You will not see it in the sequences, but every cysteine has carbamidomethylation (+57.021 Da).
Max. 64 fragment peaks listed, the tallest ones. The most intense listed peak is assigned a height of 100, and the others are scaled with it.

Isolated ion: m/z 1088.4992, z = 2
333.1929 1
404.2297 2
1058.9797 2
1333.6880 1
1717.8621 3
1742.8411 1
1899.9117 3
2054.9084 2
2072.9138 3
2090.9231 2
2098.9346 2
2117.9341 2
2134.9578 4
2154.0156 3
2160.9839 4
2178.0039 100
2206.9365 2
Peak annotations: none
Best match: KISSANDCISFM(ox)QAGCELK isolated at M+1 (25%); or none of these (75%)

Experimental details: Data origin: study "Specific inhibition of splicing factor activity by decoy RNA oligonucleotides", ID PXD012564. Material from Homo sapiens was analysed. The protease used was trypsin. The mass spectrometer used for acquisition was Q Exactive. The peak lists were processed by MaxQuant, which moves fragments of known charge to their 1+ m/z.